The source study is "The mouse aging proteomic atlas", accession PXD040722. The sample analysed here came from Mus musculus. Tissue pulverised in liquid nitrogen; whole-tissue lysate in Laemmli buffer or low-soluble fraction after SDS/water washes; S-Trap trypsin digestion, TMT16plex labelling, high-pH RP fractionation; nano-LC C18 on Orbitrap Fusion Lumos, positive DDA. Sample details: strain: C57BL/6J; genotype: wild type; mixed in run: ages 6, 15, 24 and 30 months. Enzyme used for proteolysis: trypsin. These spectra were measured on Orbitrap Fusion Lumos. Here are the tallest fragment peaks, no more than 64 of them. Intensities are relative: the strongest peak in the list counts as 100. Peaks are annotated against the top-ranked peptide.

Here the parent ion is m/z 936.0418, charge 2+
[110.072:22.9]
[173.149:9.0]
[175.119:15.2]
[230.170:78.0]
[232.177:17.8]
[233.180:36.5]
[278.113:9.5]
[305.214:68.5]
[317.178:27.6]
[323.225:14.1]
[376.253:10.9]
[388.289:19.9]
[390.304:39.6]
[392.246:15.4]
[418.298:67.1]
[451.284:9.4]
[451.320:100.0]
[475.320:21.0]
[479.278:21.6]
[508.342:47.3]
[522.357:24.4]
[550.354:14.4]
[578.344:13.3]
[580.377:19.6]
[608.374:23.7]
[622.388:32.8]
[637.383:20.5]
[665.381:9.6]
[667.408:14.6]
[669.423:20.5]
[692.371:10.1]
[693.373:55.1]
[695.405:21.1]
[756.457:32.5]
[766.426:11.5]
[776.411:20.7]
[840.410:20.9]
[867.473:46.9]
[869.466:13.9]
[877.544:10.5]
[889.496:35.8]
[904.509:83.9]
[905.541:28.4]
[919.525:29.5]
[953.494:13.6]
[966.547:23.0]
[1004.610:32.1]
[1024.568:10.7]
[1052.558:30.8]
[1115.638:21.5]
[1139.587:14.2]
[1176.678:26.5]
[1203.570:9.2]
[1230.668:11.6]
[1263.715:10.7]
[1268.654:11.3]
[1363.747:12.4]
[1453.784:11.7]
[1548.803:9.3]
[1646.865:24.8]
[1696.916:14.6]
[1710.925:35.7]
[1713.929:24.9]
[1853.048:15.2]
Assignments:
451.32 → y1
508.34 → y2
637.38 → y3
766.43 → y4
867.47 → y5
966.55 → y6
1176.68 → y8
1263.72 → y9
1453.78 → y10
418.30 → b1
608.37 → b2
695.41 → b3
905.54 → b5
1004.61 → b6
1363.75 → b9
390.30 → a1
580.38 → a2
667.41 → a3
877.54 → a5
305.21 → tag ion
Best match: (+304.21)-IW(+3.99)SPLVTEEGK(+304.21)
Estimated probability: 0.90
Runners-up: none
PTMs: a TMTpro tag on the N-terminus, oxidation to kynurenine on W2 and a TMTpro tag on K11
Molecular formula: C73[13C]14H141N15[15N]4O25
Mass error: -0.4 ppm
Share of listed intensity explained: 39%
Bonds covered: 9 of 10
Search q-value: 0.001
Taxon: Mus musculus